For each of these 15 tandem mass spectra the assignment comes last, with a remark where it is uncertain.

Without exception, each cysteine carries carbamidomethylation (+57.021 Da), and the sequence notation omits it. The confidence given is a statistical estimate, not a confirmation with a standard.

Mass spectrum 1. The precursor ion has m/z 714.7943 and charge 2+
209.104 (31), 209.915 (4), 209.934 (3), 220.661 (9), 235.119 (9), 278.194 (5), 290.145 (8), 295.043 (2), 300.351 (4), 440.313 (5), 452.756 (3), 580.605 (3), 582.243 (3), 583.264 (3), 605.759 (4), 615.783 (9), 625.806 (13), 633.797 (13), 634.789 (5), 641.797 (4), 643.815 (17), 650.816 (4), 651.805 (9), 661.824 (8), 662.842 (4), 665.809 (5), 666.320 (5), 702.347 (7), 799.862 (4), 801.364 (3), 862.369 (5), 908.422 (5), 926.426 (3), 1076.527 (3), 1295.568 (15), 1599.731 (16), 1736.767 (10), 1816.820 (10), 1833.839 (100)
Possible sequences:
- S(ph)SPSKCPSLDDR, weak, 40%
- SS(ph)PSKCPSLDDR, very weak, 30%
- SSPS(ph)KCPSLDDR, very weak, 15%
Observed mass: 1427.574 Da
Fragment assignments for the first candidate: y2 at 290.145, p-H3PO4++ at 665.809, y6 at 702.347, y7 at 862.369, b9-H3PO4 at 926.426

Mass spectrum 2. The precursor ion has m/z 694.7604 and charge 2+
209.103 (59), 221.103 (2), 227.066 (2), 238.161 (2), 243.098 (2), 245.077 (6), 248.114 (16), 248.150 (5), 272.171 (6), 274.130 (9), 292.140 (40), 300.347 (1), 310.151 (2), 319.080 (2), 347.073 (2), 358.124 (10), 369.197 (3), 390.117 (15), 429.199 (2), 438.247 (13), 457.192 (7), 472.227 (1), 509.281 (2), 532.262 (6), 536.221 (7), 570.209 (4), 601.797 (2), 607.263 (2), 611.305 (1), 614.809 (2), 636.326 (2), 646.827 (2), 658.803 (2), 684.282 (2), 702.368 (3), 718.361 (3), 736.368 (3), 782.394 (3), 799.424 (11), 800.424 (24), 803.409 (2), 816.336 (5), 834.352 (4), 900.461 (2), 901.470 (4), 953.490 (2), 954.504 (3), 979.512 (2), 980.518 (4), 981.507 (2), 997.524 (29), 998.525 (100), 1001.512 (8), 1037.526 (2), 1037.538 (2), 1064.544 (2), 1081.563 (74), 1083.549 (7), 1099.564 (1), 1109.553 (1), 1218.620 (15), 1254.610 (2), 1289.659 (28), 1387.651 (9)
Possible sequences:
- (ac)-AEDVS(ph)SAAPS(ph)PR, weak, 60%
- (ac)-AEDVSS(ph)AAPS(ph)PR, very weak, 30%
Observed mass: 1387.506 Da
Fragment assignments for the first candidate: b2 at 243.098, y2 at 272.171, b3 at 358.124, a4 at 429.199, y4-H3PO4 at 438.247, b4 at 457.192, y5-H3PO4 at 509.281, y4 at 536.221, y5 at 607.263, b7-H3PO4 at 684.282, y8-H3PO4 at 834.352

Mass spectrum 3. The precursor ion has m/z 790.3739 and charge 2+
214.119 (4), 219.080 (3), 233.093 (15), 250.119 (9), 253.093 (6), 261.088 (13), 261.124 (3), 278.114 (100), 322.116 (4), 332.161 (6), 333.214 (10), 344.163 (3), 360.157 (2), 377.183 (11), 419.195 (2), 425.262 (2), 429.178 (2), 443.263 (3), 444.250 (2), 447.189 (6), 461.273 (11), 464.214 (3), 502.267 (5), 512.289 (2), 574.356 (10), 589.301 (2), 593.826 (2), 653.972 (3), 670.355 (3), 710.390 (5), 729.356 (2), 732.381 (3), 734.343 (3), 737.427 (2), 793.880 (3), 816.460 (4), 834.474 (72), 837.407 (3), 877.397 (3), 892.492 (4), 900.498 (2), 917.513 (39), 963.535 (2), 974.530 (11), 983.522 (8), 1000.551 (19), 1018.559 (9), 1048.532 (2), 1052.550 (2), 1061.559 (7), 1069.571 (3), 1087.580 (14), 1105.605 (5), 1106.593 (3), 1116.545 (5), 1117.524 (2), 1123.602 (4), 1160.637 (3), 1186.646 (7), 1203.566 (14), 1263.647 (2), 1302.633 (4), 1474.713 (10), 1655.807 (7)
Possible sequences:
- YNVSTT(ph)PYLQSVK, strong, 95%
Formula: C68H107N16O25P; Calculated mass: 1578.7331 Da; Observed mass: 1578.733 Da; Stretches of unproven order: Y1-N2, T5-T6, S11-K13
Fragment assignments: int NV at 214.119, a2 at 250.119, b2-NH3 at 261.088, int PY at 261.124, b2 at 278.114, y3 at 333.214, b3-NH3 at 360.157, b3 at 377.183, y4-H2O at 443.263, y4-NH3 at 444.250, b4-NH3 at 447.189, y4 at 461.273, b4 at 464.214, int PYLQ at 502.267, y5 at 574.356, int PYLQS at 589.301, y6 at 737.427, y7-H2O at 816.460, y7 at 834.474, y8-H3PO4 at 917.513, y9-H3PO4 at 1018.559, y9 at 1116.545, y10 at 1203.566, y11 at 1302.633

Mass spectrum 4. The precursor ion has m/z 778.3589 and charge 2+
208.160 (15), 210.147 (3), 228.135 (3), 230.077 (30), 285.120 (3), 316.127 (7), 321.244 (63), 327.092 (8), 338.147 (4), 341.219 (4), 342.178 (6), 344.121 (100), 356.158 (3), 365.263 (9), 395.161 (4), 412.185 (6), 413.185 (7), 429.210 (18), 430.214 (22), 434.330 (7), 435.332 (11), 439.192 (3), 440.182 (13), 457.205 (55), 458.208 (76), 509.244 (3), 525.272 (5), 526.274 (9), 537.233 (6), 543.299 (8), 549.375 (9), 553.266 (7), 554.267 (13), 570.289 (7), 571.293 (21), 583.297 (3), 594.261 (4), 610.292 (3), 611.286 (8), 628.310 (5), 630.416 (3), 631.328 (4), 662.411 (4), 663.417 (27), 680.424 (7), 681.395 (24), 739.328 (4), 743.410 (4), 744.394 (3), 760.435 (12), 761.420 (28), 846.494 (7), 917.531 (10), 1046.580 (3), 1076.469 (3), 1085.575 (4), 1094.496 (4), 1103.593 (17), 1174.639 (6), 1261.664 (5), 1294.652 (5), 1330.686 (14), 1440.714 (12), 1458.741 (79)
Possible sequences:
- DNNEEKKSGLS(ph)VR, moderate, 75%
- DNNEEKKS(ph)GLSVR, very weak, 15%
Observed mass: 1554.703 Da
Fragment assignments for the first candidate: b2 at 230.077, a3 at 316.127, b3-NH3 at 327.092, b3 at 344.121, y4-NH3 at 537.233, y4 at 554.267, y5-NH3 at 594.261, y5 at 611.286

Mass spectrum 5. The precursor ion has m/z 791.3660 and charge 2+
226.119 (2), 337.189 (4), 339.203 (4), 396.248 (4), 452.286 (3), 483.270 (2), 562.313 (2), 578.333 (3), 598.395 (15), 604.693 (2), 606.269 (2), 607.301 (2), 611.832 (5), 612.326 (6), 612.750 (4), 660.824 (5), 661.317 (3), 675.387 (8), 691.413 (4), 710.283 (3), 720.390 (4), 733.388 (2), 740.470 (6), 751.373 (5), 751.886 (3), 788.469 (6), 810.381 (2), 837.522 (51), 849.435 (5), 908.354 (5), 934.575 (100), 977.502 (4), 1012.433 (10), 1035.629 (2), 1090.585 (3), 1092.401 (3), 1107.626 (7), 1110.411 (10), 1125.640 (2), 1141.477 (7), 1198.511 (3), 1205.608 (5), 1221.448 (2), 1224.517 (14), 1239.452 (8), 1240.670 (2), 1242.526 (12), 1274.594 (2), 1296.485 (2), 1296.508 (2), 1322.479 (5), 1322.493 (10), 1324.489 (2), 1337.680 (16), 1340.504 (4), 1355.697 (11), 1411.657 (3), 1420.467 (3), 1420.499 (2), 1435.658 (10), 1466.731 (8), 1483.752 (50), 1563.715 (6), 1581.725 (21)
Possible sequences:
- RRT(ph)LLEQLDDDQ, strong, 90%
Formula: C61H105N20O27P; Calculated mass: 1580.7196 Da; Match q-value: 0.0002; Observed mass: 1580.717 Da; Stretches of unproven order: R1-L4
Fragment assignments: b3-H3PO4 at 396.248, b4 at 607.301, b10-H3PO4++ at 611.832, b10++ at 660.824, b5 at 720.390, b6 at 849.435, b7 at 977.502, b8 at 1090.585, b9-H3PO4 at 1107.626, b9 at 1205.608, b11-H3PO4 at 1337.680, b11 at 1435.658, p at 1581.725

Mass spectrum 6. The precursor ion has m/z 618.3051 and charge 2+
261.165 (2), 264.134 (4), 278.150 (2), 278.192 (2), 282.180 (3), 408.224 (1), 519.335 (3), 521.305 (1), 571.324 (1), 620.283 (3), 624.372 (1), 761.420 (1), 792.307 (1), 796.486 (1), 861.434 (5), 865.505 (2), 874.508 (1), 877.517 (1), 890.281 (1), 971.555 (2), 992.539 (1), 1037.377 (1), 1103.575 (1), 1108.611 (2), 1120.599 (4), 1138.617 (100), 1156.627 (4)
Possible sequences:
- S(ph)PPLGGAQTISK, strong, 90%
Formula: C50H87N14O20P; Calculated mass: 1234.5959 Da; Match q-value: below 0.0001; Observed mass: 1234.596 Da; Stretches of unproven order: S1-P2, G5-K12
Fragment assignments: b3-H3PO4 at 264.134, y8 at 761.420, y9 at 874.508, y10 at 971.555

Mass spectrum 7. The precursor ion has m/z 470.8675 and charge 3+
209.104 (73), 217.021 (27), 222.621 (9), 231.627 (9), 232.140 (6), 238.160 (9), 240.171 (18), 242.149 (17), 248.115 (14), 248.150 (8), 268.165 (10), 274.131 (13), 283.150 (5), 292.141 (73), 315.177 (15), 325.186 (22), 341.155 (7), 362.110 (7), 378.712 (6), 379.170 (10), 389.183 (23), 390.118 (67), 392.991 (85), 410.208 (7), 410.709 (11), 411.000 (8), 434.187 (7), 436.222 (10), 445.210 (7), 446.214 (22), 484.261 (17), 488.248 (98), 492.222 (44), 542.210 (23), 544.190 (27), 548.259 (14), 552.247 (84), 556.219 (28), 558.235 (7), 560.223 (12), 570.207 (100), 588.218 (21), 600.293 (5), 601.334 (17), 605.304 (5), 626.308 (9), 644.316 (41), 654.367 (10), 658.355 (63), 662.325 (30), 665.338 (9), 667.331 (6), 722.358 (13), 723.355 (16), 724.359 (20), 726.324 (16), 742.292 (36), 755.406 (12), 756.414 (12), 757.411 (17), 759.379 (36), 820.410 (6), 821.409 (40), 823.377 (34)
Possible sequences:
- YLQAVVS(ph)S(ph)MPR, weak, 60%
Observed mass: 1409.581 Da
Fragment assignments: y4 at 570.207, b7-H2O at 823.377

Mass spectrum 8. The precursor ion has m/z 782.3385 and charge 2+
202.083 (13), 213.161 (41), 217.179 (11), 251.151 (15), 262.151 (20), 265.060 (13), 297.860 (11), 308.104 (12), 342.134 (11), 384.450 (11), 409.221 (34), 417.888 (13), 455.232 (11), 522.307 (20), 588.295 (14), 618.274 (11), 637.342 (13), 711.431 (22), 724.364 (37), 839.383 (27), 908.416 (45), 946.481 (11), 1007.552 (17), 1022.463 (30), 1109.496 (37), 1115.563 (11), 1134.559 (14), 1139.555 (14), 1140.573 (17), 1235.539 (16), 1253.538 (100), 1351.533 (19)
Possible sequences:
- VLGSSNS(ph)DSDLFSR, very strong, 98%
Formula: C61H99N18O28P; Calculated mass: 1562.6614 Da; Observed mass: 1562.662 Da; Stretches of unproven order: V1-L2, G3-S7, S13-R14
Fragment assignments: int SN at 202.083, b2 at 213.161, y2 at 262.151, y3 at 409.221, y4 at 522.307, y5 at 637.342, y6 at 724.364, y7 at 839.383, y8-H3PO4 at 908.416, y9-H3PO4 at 1022.463, y10-H3PO4 at 1109.496, y12-H3PO4 at 1253.538, y12 at 1351.533

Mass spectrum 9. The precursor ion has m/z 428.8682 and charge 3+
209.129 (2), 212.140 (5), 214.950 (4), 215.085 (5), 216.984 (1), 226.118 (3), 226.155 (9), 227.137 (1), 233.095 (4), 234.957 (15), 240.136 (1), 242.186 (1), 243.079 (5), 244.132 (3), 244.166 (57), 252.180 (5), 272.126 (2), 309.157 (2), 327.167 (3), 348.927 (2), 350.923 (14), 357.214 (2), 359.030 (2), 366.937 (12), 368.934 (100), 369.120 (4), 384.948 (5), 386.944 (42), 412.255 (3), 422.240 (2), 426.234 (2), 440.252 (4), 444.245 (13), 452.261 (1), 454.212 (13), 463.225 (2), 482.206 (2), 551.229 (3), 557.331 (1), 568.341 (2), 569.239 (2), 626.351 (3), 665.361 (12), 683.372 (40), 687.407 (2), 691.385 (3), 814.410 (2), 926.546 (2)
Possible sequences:
- EMGS(ph)LSIKDPK, moderate, 80%
- EMGSLS(ph)IKDPK, very weak, 10%
Observed mass: 1283.583 Da
Fragment assignments for the first candidate: y2-H2O at 226.155, y2-NH3 at 227.137, a2 at 233.095, b2-H2O at 243.079, y2 at 244.166, y6 at 687.407, y9-H3PO4 at 926.546

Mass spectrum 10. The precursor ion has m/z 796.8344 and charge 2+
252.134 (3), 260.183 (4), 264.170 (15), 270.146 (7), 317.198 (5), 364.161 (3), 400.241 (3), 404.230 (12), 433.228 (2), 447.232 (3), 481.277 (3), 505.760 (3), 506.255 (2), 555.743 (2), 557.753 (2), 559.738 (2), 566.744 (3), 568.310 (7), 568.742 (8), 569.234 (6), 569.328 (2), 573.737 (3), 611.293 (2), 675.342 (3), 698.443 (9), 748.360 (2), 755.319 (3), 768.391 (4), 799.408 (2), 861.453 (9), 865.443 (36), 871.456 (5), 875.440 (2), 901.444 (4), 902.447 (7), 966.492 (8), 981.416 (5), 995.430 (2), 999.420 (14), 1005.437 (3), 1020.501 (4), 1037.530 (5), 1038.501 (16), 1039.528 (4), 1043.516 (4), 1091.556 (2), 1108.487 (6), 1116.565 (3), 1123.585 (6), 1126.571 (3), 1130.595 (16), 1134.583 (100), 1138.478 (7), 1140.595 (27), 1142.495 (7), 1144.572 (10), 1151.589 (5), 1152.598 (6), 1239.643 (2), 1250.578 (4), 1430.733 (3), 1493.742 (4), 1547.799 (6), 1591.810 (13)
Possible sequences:
- LSSEM(ox)NTS(ph)TVNSAR, very weak, 20%
- LSSEM(ox)NTST(ph)VNSAR, very weak, 15%
- LSSEM(ox)NT(ph)STVNSAR, very weak, 10%
Observed mass: 1591.654 Da
Fragment assignments for the first candidate: b3-H2O at 270.146, y4 at 447.232

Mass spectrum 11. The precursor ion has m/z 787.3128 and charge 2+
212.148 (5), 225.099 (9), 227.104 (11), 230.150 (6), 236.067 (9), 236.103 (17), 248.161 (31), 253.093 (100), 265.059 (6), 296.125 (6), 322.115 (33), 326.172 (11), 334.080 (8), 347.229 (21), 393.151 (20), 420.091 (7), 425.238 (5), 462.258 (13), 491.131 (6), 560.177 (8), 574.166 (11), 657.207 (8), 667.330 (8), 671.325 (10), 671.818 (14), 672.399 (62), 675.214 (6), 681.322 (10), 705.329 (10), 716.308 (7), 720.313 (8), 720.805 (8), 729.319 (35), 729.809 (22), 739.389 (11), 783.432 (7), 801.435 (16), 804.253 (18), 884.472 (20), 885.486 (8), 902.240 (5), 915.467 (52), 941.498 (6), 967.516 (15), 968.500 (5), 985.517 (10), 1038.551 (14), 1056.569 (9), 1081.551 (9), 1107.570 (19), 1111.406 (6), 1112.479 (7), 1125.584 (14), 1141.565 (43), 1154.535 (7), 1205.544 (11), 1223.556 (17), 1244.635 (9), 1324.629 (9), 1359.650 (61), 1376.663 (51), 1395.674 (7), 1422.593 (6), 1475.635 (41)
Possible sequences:
- DHS(ph)ATT(ph)EPLDVTK, moderate, 75%
- DHS(ph)AT(ph)TEPLDVTK, very weak, 20%
Observed mass: 1572.611 Da
Fragment assignments for the first candidate: a2 at 225.099, int EP at 227.104, y2-H2O at 230.150, y2 at 248.161, b2 at 253.093, b3-H3PO4 at 322.115, int PLD at 326.172, y3 at 347.229, b4-H3PO4 at 393.151, b3 at 420.091, int PLDV at 425.238, y4 at 462.258, b4 at 491.131, b5-H2O at 574.166, y6 at 672.399, b6-H3PO4 at 675.214, y12-H2O++ at 720.805, y12++ at 729.809, y7-H2O at 783.432, y7 at 801.435, b7-H3PO4 at 804.253, y8-H3PO4 at 884.472, b7 at 902.240, y9-H3PO4 at 985.517, y10-H3PO4 at 1056.569, y10 at 1154.535, y11-H3PO4 at 1223.556

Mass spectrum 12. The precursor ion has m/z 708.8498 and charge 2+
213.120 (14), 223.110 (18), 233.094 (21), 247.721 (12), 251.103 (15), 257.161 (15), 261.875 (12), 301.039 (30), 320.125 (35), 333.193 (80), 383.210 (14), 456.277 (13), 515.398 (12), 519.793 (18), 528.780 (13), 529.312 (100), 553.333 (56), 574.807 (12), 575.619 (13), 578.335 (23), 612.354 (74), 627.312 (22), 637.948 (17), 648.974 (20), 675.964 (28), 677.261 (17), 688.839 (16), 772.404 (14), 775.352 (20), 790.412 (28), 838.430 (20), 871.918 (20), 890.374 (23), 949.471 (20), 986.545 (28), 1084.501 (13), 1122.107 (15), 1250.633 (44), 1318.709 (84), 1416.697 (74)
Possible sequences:
- YSSLQKT(ph)PVWK, very strong, 99%
Formula: C63H98N15O20P; Calculated mass: 1415.6850 Da; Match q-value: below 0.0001; Observed mass: 1415.685 Da; Stretches of unproven order: S3-Q5, K6-T7, P8-V9, W10-K11
Fragment assignments: a2 at 223.110, b2-H2O at 233.094, b2 at 251.103, int QK at 257.161, b3-H2O at 320.125, y2 at 333.193, int PVW at 383.210, y4 at 529.312, y9-H2O++ at 574.807, y10-H3PO4++ at 578.335, y5-H3PO4 at 612.354, y10++ at 627.312, b7-H3PO4 at 790.412, y6 at 838.430, y7-NH3 at 949.471, b9-H3PO4 at 986.545, b9 at 1084.501, p at 1416.697

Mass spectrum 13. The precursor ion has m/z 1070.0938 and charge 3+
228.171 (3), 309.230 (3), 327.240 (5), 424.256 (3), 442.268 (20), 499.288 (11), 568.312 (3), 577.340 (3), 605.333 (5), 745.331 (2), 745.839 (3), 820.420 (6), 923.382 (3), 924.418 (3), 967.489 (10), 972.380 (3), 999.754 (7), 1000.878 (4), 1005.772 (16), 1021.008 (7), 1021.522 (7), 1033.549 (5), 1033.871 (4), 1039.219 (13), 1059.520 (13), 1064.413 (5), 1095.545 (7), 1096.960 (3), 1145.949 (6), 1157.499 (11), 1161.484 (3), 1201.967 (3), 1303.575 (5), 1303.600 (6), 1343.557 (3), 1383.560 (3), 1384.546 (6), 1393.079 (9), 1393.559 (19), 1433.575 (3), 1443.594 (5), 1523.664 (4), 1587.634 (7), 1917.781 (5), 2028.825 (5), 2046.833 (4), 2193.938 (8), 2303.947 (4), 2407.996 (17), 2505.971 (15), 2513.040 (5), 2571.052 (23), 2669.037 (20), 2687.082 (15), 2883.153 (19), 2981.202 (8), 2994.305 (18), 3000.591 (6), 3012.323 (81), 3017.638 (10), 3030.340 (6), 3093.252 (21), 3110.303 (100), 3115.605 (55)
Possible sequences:
- KVVDYSQFQES(ph)DDADEDYGRDS(ph)GPPTK, strong, 85%
- KVVDYSQFQES(ph)DDADEDYGRDSGPPT(ph)K, very weak, 15%
Formula: C129H192N34O58P2; Calculated mass: 3207.2595 Da; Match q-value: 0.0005; Observed mass: 3207.260 Da; Stretches of unproven order: K1-V2, S6-Q7, E10-D13, A14-D17, Y18-S22, G23-K27
Fragment assignments for the first candidate: b2 at 228.171, b3-H2O at 309.230, b3 at 327.240, b4-H2O at 424.256, b4 at 442.268, y5 at 499.288, y6-H3PO4 at 568.312, b5 at 605.333, y14-H3PO4++ at 745.331, b7 at 820.420, b8 at 967.489, y10-H3PO4 at 1059.520, p-NH3+++ at 1064.413, b9 at 1095.545, y20-H3PO4++ at 1145.949, y10 at 1157.499, y12-H3PO4 at 1303.600, y12-H2O at 1383.560, y12-NH3 at 1384.546, b13-H3PO4 at 1523.664, y14 at 1587.634, y22-H3PO4 at 2505.971, b23-H3PO4 at 2669.037, y25-H3PO4 at 2883.153

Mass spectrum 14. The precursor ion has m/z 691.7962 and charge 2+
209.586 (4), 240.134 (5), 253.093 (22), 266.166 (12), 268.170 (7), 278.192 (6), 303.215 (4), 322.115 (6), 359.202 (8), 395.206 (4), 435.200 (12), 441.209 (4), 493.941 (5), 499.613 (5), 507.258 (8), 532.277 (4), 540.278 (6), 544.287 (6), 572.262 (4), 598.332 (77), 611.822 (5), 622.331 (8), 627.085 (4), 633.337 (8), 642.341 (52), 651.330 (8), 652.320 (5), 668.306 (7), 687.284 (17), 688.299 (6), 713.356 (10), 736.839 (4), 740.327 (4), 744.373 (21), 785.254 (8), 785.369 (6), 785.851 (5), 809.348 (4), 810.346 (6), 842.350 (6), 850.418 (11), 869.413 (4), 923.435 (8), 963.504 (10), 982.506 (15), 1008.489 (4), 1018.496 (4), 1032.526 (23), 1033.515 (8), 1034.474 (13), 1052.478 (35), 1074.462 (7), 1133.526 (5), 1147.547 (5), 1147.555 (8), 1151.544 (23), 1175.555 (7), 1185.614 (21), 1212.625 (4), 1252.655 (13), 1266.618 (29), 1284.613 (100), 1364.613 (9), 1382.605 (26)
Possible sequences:
- HDS(ph)LHDPAAPSR, very strong, 99%
Formula: C54H84N19O22P; Calculated mass: 1381.5776 Da; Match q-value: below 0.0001; Observed mass: 1381.578 Da; Stretches of unproven order: H1-D2, P7-A9, P10-R12
Fragment assignments: int PAA at 240.134, b2 at 253.093, b3-H3PO4 at 322.115, y3 at 359.202, b4-H3PO4 at 435.200, b5-H3PO4 at 572.262, y6 at 598.332, b6-H3PO4 at 687.284, y7 at 713.356, b6 at 785.254, y8 at 850.418, y9 at 963.504, y10-H3PO4 at 1032.526, y11-H3PO4 at 1147.547

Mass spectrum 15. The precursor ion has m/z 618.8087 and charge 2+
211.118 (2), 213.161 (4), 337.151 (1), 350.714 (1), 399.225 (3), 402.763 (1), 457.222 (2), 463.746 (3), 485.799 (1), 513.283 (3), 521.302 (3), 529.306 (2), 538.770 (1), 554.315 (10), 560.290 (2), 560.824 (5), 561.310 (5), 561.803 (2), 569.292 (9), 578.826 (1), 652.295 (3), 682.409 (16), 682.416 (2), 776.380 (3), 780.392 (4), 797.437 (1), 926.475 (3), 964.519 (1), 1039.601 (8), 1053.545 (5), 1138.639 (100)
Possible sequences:
- LVEDKPGS(ph)RR, very strong, 99%
Formula: C48H86N17O19P; Calculated mass: 1235.6024 Da; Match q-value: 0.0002; Observed mass: 1235.603 Da; Stretches of unproven order: L1-V2, E3-D4, P6-R10
Fragment assignments: b2 at 213.161, y7-H3PO4++ at 399.225, b4 at 457.222, y8-H3PO4++ at 463.746, y9-H3PO4++ at 513.283, y5-H3PO4 at 554.315, y5 at 652.295, y6-H3PO4 at 682.409, y6 at 780.392, y7-H3PO4 at 797.437, y8-H3PO4 at 926.475, b9-H3PO4 at 964.519

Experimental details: The origin of the sample is Homo sapiens. Enzyme: trypsin. The peptides were measured on Q Exactive HF-X. Fragment m/z values are singly charged equivalents where a charge could be assigned, and as recorded otherwise.